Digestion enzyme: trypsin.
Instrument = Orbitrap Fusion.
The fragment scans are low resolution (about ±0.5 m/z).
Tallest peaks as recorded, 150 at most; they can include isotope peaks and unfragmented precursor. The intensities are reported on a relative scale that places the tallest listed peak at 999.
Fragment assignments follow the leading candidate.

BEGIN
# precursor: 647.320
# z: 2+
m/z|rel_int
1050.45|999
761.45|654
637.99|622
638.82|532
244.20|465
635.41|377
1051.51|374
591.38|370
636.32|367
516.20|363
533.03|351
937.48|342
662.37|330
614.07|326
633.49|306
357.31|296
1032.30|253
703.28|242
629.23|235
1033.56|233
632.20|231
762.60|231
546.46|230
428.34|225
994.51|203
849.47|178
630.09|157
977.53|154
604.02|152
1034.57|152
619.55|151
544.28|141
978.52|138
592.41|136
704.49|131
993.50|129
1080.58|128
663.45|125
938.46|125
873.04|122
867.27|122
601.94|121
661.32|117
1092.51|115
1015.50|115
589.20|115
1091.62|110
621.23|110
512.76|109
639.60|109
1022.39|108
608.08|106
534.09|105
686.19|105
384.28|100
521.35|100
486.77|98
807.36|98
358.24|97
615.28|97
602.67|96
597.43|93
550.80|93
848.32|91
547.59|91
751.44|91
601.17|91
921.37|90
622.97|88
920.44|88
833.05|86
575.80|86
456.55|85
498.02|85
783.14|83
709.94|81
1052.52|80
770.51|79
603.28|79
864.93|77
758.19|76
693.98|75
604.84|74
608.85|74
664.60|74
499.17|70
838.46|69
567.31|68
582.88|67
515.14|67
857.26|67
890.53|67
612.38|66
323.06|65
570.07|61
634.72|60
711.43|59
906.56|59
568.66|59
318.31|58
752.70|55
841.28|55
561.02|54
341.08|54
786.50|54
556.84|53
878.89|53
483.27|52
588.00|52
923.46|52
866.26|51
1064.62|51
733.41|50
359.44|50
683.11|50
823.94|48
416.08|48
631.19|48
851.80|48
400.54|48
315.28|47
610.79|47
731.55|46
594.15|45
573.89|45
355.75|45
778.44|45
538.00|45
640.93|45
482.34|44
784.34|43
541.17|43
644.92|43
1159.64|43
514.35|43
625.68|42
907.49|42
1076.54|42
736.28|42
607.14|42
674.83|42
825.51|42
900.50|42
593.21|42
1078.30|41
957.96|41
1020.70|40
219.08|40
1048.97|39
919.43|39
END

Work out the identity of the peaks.
244.20 → y2
357.31 → y3
428.34 → y4
591.38 → y5
662.37 → y6
761.45 → y7
890.53 → y8
977.53 → y9
1091.62 → y10
546.46 → y10++
604.02 → y11++
632.20 → b6
703.28 → b7
866.26 → b8
937.48 → b9
1050.45 → b10
515.14 → b5-H2O
516.20 → b5-NH3
848.32 → b8-H2O
919.43 → b9-H2O
637.99 → precursor-H2O++
358.24 → y3 isotope
592.41 → y5 isotope
663.45 → y6 isotope
762.60 → y7 isotope
938.46 → b9 isotope
1051.51 → b10 isotope

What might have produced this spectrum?
SDNSEVAYAIPK [very strong]

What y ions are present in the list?
y2, y3, y4, y5, y6, y7, y8, y9, y10 and y11.

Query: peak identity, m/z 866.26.
m/z 866.26 corresponds to b8, i.e. the first 8 residues (SDNSEVAY), charge 1+.

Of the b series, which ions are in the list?
b6, b7, b8, b9 and b10.

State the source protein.
MACPF domain-containing protein (KP509_30G052000, A0A8T2R471), residues 77 to 88.